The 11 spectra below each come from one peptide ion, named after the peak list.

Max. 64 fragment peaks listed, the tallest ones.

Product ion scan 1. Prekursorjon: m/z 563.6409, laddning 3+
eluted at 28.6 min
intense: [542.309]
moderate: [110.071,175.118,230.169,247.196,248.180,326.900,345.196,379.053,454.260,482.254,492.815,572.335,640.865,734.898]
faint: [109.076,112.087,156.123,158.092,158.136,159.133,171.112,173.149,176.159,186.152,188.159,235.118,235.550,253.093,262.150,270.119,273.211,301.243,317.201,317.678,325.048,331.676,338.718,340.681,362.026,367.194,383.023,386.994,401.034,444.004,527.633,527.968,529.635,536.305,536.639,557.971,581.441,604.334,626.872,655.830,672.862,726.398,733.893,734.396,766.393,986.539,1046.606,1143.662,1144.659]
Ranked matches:
  [TMT6plex]-DHPTAATK[TMT6plex]M[Oxidation]SR, 98%
Theoretical neutral mass: 1687.9081 Da; Error: -4.3 ppm; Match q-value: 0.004; Observed mass: 1687.901 Da; Order taken from the database: P3-T4, A5-K8
What each peak is: immonium H (110.071), immonium R-NH3 (112.087), y(1)-NH3 (158.092), y(1) (175.118), intact tag (230.169), y(2) (262.150), a(1) (317.201), b(4)-H2O²⁺ (331.676), b(4)²⁺ (340.681), b(1) (345.196), b(5)-H2O²⁺ (367.194), a(2) (454.260), b(2) (482.254), parent-CH4SO³⁺ (542.309), parent-NH3³⁺ (557.971), y(9)-CH4SO²⁺ (572.335), y(9)²⁺ (604.334), b(8)²⁺ (640.865), y(10)²⁺ (672.862), y(8)-CH4SO (1046.606), y(9)-CH4SO (1143.662), y(9)-CH4SO isotope (1144.659)

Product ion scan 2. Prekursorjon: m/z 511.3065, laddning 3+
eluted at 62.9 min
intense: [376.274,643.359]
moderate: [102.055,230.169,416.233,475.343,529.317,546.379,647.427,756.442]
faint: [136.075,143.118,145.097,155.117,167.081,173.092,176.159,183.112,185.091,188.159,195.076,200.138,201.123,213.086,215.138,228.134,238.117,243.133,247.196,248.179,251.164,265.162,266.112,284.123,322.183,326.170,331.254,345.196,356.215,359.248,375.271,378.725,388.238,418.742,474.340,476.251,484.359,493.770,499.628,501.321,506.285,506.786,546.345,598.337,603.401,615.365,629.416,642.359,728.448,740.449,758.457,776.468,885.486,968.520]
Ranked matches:
  [TMT6plex]-DALNIETAVK[TMT6plex], 99%
Theoretical neutral mass: 1530.9023 Da; Error: -3.0 ppm; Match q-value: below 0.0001; Protein: Annexin A2 (Anxa2, P07356); Protein positions: 38-47; Observed mass: 1530.898 Da; Order taken from the database: none
What each peak is: immonium E (102.055), internal TA-CO (145.097), internal TA (173.092), internal LN-CO (200.138), internal IE-CO (215.138), internal LN (228.134), intact tag (230.169), internal IE (243.133), b(1) (345.196), y(1)-NH3 (359.248), y(1) (376.274), a(2) (388.238), b(2) (416.233), y(2) (475.343), a(3) (501.321), b(3) (529.317), y(3) (546.379), a(4) (615.365), y(4)-H2O (629.416), b(4) (643.359), y(4) (647.427), a(5) (728.448), b(5) (756.442), y(5)-H2O (758.457), y(5) (776.468), b(6) (885.486), b(7)-H2O (968.520)

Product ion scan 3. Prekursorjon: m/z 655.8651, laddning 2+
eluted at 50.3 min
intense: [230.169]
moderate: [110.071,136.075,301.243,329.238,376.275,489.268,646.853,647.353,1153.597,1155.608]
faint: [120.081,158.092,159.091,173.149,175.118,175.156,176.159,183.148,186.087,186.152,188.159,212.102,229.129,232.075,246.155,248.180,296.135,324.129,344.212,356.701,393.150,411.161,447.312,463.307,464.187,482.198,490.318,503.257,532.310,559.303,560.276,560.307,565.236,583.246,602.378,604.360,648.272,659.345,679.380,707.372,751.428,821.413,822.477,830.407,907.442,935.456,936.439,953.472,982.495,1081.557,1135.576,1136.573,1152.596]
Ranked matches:
  [TMT6plex]-VC[Carbamidomethyl]AFNNK[TMT6plex], 99%
Theoretical neutral mass: 1309.7218 Da; Error: -4.7 ppm; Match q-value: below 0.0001; Protein: GTPase IMAP family member 8 (Gimap8, Q75N62); Protein positions: 635-641; Observed mass: 1309.716 Da; Order taken from the database: none
What each peak is: immonium F (120.081), intact tag (230.169), a(1) (301.243), b(1) (329.238), y(1) (376.275), b(2) (489.268), y(2) (490.318), a(3) (532.310), b(3) (560.307), y(3) (604.360), parent-NH3²⁺ (647.353), a(4) (679.380), b(4) (707.372), y(4) (751.428), b(5) (821.413), b(6) (935.456), y(6) (982.495)

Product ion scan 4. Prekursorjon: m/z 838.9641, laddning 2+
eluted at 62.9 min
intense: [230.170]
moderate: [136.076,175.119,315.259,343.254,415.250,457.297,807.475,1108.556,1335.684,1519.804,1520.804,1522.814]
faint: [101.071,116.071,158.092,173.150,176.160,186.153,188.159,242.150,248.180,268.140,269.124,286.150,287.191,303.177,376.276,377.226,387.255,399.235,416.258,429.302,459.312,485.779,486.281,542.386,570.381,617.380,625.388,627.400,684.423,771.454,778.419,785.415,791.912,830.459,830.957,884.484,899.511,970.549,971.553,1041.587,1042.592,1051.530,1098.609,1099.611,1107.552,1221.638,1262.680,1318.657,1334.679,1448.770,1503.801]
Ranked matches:
  [TMT6plex]-INLGGSQAAGYLQR, 99%
Theoretical neutral mass: 1675.9209 Da; Error: -4.3 ppm; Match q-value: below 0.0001; Protein: Actin-related protein 5 (Actr5, Q80US4); Protein positions: 211-224; Observed mass: 1675.914 Da; Order taken from the database: none
What each peak is: immonium Q (101.071), immonium Y (136.076), y(1)-NH3 (158.092), y(1) (175.119), intact tag (230.170), y(2)-NH3 (286.150), y(2) (303.177), a(1) (315.259), b(1) (343.254), y(3)-NH3 (399.235), y(3) (416.258), a(2) (429.302), b(2) (457.297), a(3) (542.386), b(3) (570.381), b(4) (627.400), b(5) (684.423), b(6) (771.454), y(7) (778.419), parent-NH3²⁺ (830.459), parent-NH3²⁺ isotope (830.957), b(7) (899.511), b(8) (970.549), b(9) (1041.587), b(10) (1098.609), y(11) (1107.552), y(13) (1334.679)

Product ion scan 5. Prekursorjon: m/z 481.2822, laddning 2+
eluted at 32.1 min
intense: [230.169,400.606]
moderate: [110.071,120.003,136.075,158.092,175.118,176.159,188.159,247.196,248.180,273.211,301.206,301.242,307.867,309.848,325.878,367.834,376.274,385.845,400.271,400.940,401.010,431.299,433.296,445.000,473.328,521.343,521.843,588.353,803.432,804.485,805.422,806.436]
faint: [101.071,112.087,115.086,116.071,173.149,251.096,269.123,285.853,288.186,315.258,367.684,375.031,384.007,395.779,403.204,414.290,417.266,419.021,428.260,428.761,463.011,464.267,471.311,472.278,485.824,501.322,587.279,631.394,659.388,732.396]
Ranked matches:
  [TMT6plex]-ALSSAQR, 90%
Theoretical neutral mass: 960.5555 Da; Error: -5.9 ppm; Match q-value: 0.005; Protein: GB1/RHD3-type G domain-containing protein (Atl2, Q8BYP9); Protein positions: 395-401; Observed mass: 960.550 Da; Order taken from the database: none
What each peak is: immonium Q (101.071), immonium R-NH3 (112.087), y(1)-NH3 (158.092), y(1) (175.118), intact tag (230.169), a(1) (273.211), b(1) (301.206), b(2) (414.290), parent-H2O²⁺ (472.278), a(3) (473.328), b(3) (501.322), b(4) (588.353), a(5) (631.394), b(5) (659.388)

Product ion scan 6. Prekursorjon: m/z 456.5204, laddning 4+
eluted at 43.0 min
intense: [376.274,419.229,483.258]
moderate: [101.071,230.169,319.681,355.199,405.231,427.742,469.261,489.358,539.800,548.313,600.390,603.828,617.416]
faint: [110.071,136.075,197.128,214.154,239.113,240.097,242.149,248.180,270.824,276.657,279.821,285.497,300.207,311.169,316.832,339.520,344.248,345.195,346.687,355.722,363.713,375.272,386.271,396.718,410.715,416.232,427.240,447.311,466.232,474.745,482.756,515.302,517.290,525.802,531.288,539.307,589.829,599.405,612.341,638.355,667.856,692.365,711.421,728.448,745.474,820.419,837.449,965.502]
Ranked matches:
  [TMT6plex]-RHDAQQLQQLK[TMT6plex], 99%
Theoretical neutral mass: 1822.0579 Da; Error: -3.0 ppm; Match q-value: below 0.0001; Protein: Retinitis pigmentosa 9 protein homolog (rp9, P97762); Protein positions: 28-38; Observed mass: 1822.052 Da; Order taken from the database: H2-D3
What each peak is: immonium Q (101.071), immonium H (110.071), internal QL-CO (214.154), intact tag (230.169), internal QL (242.149), b(5)³⁺ (279.821), b(3)-NH3²⁺ (311.169), b(3)²⁺ (319.681), b(4)-NH3²⁺ (346.687), b(4)²⁺ (355.199), y(1) (376.274), b(1) (386.271), b(5)-NH3²⁺ (410.715), b(5)²⁺ (419.229), b(6)-NH3²⁺ (474.745), b(6)²⁺ (483.258), y(2) (489.358), b(7)-NH3²⁺ (531.288), b(7)²⁺ (539.800), y(3)-H2O (599.405), y(3)-NH3 (600.390), b(8)²⁺ (603.828), y(3) (617.416), b(3) (638.355), b(9)²⁺ (667.856), b(4)-NH3 (692.365), y(4)-NH3 (728.448), y(4) (745.474), b(5)-NH3 (820.419), b(5) (837.449), b(6) (965.502)

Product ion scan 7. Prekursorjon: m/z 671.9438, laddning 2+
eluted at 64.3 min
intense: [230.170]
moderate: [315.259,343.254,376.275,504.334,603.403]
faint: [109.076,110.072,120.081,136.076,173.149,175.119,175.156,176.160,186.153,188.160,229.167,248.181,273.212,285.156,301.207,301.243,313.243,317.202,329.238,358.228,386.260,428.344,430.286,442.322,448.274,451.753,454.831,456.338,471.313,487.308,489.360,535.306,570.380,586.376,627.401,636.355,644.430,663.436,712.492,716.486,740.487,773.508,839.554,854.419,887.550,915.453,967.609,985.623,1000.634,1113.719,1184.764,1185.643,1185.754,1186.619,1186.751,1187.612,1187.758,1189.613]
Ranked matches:
  [TMT6plex]-IINGIVQK[TMT6plex], 99%
Theoretical neutral mass: 1341.8750 Da; Error: -1.4 ppm; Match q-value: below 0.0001; Protein: Pre-mRNA cleavage complex 2 protein Pcf11 (Pcf11, G3X9Z4); Protein positions: 450-457; Observed mass: 1341.873 Da; Order taken from the database: none
What each peak is: intact tag (230.170), internal ING (285.156), a(1) (315.259), b(1) (343.254), y(1) (376.275), a(2) (428.344), b(2) (456.338), y(2)-NH3 (487.308), y(2) (504.334), b(3) (570.380), y(3)-NH3 (586.376), y(3) (603.403), b(4) (627.401), parent-NH3²⁺ (663.436), a(5) (712.492), y(4) (716.486), b(5) (740.487), y(5) (773.508), b(6) (839.554), y(6) (887.550), b(7) (967.609), y(7) (1000.634)

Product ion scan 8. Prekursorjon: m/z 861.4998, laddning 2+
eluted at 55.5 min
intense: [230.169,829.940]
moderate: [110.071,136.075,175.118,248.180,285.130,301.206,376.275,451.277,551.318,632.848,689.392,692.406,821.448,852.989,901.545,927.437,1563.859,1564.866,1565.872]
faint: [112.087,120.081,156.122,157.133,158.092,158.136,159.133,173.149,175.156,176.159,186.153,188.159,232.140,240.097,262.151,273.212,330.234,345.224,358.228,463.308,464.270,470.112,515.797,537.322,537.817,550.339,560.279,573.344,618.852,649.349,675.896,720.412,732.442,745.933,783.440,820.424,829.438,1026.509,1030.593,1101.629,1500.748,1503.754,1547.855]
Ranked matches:
  [TMT6plex]-QK[TMT6plex]ADEAYLIGR, 99%
Theoretical neutral mass: 1720.9878 Da; Error: -1.6 ppm; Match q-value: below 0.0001; Observed mass: 1720.985 Da; Order taken from the database: K2-D4
What each peak is: immonium R-NH3 (112.087), immonium Y (136.075), y(1)-NH3 (158.092), y(1) (175.118), intact tag (230.169), y(2) (232.140), a(1) (330.234), y(3) (345.224), b(1) (358.228), b(5)²⁺ (515.797), b(6)²⁺ (551.318), b(7)²⁺ (632.848), b(8)²⁺ (689.392), y(6) (692.406), b(9)²⁺ (745.933), y(7) (821.448), parent-NH3²⁺ (852.989), b(4) (901.545), b(5) (1030.593), b(6) (1101.629)

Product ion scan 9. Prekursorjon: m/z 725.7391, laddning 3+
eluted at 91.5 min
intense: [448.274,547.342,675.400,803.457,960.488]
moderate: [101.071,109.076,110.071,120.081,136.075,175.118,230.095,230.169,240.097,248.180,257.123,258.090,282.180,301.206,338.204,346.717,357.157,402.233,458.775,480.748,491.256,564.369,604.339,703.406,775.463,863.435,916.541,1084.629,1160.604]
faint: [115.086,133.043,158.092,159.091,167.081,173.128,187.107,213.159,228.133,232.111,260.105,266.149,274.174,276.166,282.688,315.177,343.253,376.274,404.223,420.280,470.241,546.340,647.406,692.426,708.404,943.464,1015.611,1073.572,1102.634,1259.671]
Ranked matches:
  [TMT6plex]-AFVQQLVSLPC[Carbamidomethyl]VISQTR, 99%
Theoretical neutral mass: 2174.2084 Da; Error: -6.0 ppm; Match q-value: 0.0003; Protein: Lysine-specific demethylase 5A (Kdm5a, Q3UXZ9); Protein positions: 828-844; Observed mass: 2174.195 Da; Order taken from the database: none
What each peak is: immonium Q (101.071), immonium F (120.081), immonium C(cam) (133.043), y(1)-NH3 (158.092), y(1) (175.118), internal VS (187.107), internal LV (213.159), internal VQ (228.133), internal PC[Carbamidomethyl]-CO (230.095), intact tag (230.169), internal C[Carbamidomethyl]V-CO (232.111), internal QQ (257.123), internal PC[Carbamidomethyl] (258.090), internal C[Carbamidomethyl]V (260.105), y(2) (276.166), b(1) (301.206), internal PC[Carbamidomethyl]V (357.157), y(3) (404.223), a(2) (420.280), b(2) (448.274), internal LPC[Carbamidomethyl]V (470.241), y(8)²⁺ (480.748), y(4) (491.256), b(3) (547.342), y(5) (604.339), a(4) (647.406), b(4) (675.400), y(6) (703.406), a(5) (775.463), b(5) (803.457), y(7) (863.435), b(6) (916.541), y(8)-NH3 (943.464), y(8) (960.488), b(7) (1015.611), y(9) (1073.572), b(8)-H2O (1084.629), b(8) (1102.634), y(10) (1160.604), y(11) (1259.671)

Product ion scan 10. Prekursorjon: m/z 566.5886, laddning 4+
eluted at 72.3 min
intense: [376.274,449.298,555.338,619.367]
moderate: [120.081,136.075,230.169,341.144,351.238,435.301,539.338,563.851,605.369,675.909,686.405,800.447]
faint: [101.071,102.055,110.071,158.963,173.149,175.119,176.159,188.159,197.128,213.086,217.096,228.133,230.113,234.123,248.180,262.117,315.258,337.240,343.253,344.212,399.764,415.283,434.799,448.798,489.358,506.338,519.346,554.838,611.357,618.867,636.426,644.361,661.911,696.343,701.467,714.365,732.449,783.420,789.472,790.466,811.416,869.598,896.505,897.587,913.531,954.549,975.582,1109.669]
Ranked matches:
  [TMT6plex]-NK[TMT6plex]PVPDQIINFYK[TMT6plex], 99%
Theoretical neutral mass: 2262.3345 Da; Error: -4.1 ppm; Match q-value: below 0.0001; Protein: Dedicator of cytokinesis protein 2 (Dock2, Q8C3J5); Protein positions: 1422-1434; Observed mass: 2262.325 Da; Order taken from the database: P5-D6
What each peak is: immonium Q (101.071), immonium F (120.081), immonium Y (136.075), internal PV (197.128), internal PD (213.086), internal IN (228.133), intact tag (230.169), internal NF-CO (234.123), internal NF (262.117), internal PDQ (341.144), b(1) (344.212), b(2)²⁺ (351.238), y(1) (376.274), b(3)²⁺ (399.764), b(4)²⁺ (449.298), y(2) (539.338), b(6)²⁺ (555.338), b(7)²⁺ (619.367), b(8)²⁺ (675.909), y(3) (686.405), b(2) (701.467), b(9)²⁺ (732.449), y(4)-NH3 (783.420), b(10)²⁺ (789.472), y(4) (800.447), a(4) (869.598), y(5)-NH3 (896.505), b(4) (897.587), y(5) (913.531), b(6) (1109.669)

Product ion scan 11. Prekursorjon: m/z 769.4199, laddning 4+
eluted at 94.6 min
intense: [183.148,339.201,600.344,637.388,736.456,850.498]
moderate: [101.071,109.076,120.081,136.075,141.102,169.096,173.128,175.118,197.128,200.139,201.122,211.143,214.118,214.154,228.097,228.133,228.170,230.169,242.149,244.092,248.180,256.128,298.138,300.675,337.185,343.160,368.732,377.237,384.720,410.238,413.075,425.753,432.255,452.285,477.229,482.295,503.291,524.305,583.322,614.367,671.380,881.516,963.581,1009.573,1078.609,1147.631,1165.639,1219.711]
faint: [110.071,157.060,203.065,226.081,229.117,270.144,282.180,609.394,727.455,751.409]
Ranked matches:
  [TMT6plex]-FFIVNIDSLSSSSSAAPIQIPAPASVAR, 99%
Theoretical neutral mass: 3073.6651 Da; Error: -4.7 ppm; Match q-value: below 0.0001; Protein: Dipeptidyl peptidase 4 (Dpp4, P28843); Protein positions: 262-289; Observed mass: 3073.650 Da; Order taken from the database: L9-A16, P17-I18, S25-A27
What each peak is: immonium Q (101.071), immonium F (120.081), internal AP-CO (141.102), internal AP (169.096), internal SL-CO (173.128), y(1) (175.118), internal PI-CO (183.148), internal NI-CO (200.139), internal SL (201.122), internal DS (203.065), internal PI (211.143), internal VN (214.118), internal IQ-CO (214.154), internal NI (228.133), internal ID (229.117), intact tag (230.169), internal IQ (242.149), internal PAS (256.128), internal API (282.180), y(6)²⁺ (300.675), internal PAPA (337.185), internal PIQ (339.201), internal NID (343.160), b(1) (377.237), y(8)²⁺ (384.720), internal APIQ (410.238), y(4) (432.255), internal PIQI (452.285), y(5) (503.291), b(2) (524.305), y(6)-NH3 (583.322), y(6) (600.344), a(3) (609.394), b(3) (637.388), y(7) (671.380), b(4) (736.456), y(8)-NH3 (751.409), b(5) (850.498), y(9) (881.516), b(6) (963.581), y(10) (1009.573), b(7) (1078.609), b(8)-H2O (1147.631), b(8) (1165.639), y(12) (1219.711)

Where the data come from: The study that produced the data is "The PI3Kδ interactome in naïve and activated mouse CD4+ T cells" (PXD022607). Biological source: Mus musculus. Proteolysis was carried out with trypsin. Measured on Q Exactive Plus (HCD).